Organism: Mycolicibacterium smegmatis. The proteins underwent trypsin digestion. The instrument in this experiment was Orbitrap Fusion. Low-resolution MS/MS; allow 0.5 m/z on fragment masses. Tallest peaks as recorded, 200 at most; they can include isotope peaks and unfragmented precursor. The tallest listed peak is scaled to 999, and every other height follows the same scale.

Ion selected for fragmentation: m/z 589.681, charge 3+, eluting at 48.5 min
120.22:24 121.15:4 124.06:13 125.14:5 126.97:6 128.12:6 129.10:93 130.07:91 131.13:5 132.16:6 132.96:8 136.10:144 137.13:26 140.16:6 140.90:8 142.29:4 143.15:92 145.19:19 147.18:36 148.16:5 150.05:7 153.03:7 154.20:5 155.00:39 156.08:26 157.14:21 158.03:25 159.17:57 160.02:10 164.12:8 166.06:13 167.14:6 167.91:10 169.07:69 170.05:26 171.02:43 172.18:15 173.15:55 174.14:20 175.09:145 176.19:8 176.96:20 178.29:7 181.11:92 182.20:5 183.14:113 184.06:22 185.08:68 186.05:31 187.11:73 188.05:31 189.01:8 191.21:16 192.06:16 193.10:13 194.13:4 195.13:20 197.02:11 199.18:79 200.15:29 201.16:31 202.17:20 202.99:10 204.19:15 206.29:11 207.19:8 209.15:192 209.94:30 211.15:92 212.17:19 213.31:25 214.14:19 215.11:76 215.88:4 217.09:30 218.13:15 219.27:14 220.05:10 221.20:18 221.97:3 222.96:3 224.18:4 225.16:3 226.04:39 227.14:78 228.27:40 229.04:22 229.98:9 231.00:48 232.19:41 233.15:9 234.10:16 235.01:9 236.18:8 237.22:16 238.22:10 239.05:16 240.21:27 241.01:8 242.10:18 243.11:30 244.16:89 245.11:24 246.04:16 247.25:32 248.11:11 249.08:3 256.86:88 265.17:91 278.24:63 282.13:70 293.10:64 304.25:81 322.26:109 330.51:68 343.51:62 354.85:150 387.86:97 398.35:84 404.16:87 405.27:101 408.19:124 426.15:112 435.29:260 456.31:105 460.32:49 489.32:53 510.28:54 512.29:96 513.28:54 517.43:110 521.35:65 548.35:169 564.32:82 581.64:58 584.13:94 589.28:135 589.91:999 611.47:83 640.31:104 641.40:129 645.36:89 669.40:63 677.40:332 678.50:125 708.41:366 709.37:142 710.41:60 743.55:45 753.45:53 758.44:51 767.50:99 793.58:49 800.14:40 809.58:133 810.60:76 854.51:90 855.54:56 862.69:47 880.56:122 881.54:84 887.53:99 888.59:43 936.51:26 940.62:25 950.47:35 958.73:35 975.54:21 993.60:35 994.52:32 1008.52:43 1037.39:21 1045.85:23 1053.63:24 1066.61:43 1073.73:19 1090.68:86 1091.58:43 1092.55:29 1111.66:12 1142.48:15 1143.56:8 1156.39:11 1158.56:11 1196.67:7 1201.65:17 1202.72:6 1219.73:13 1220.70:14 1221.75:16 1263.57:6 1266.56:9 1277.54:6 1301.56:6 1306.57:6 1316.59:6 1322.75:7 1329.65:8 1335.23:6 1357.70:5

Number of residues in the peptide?
16 residues.

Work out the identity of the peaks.
175.09 y1, 512.29 y4, 256.86 y4^2, 611.47 y5, 708.41 y6, 354.85 y6^2, 809.58 y7, 405.27 y7^2, 880.56 y8, 993.60 y9, 1090.68 y10, 1219.73 y11, 209.15 b2, 322.26 b3, 435.29 b4, 548.35 b5, 677.40 b6, 387.86 b7^2, 887.53 b8, 521.35 b10-H2O^2, 181.11 a2, 678.50 b6 13C, 709.37 y6 13C, 810.60 y7 13C, 881.54 y8 13C, 888.59 b8 13C, 1091.58 y10 13C

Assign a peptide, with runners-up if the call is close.
HAILIEPLATPVHTVR 99%

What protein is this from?
Oxidoreductase, zinc-binding dehydrogenase family protein (MSMEG_3603, A0QYB8), residues 144 to 159.

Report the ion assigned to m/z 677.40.
The signal at m/z 677.40 is annotated b6: the first 6 residues (HAILIE), charge 1+.